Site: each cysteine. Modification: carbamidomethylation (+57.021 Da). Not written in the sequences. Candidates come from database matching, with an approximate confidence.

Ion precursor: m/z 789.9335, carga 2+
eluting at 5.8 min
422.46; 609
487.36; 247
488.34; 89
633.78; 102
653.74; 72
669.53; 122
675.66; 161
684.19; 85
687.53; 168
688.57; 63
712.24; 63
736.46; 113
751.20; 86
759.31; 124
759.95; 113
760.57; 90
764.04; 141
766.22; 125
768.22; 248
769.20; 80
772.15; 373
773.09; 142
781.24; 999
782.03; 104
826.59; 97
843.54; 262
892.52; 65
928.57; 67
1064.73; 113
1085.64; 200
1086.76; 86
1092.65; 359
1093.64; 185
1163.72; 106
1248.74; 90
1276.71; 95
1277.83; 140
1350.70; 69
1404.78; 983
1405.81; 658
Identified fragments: y4 (487.36); y6 +AE (687.53); y7 +R (843.54); y7++ (422.46); y11++ (633.78); y12++ +T (684.19); b7 (736.46); b8 +R (892.52); b10 +AE (1092.65); b11 +A (1163.72); b12 +L (1276.71); b13 +K (1404.78); y6-H2O (669.53); y7-NH3 (826.59); y10-NH3 (1085.64); y11-NH3 or a12 (1248.74); p-H2O++ (781.24); y4 iso1 (488.34); y6 iso1 (688.57); y10-NH3 iso1 (1086.76); b10 iso1 (1093.64); b13 iso1 (1405.81)
Best hit: LVTYGSDRAEALKR [firm, 99%]
Elemental formula: C68H115N21O22 | Calculated monoisotopic mass: 1577.8526 Da | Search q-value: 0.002 | Protein: Propionyl-CoA carboxylase alpha chain, mitochondrial (Pcca, Q91ZA3) | Protein positions: 448-461 | Taxon: Mus musculus | Observed mass: 1577.852 Da

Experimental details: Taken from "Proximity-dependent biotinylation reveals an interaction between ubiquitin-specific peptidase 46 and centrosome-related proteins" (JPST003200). Organism of origin: Mus musculus. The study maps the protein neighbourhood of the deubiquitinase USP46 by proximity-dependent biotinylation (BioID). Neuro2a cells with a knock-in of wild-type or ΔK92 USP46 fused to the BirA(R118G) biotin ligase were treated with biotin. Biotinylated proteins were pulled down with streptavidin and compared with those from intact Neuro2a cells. Sample details: strain: Neuro2a; material: cells; treatment: biotin; extract: streptavidin pull-down, SDS-PAGE gel slice, in-gel trypsin digest; method: nanoLC C18, LTQ-Orbitrap Velos Pro, data-dependent CID. Proteins were subjected to digestion with trypsin. MS2 resolution: low (0.5 m/z tolerance).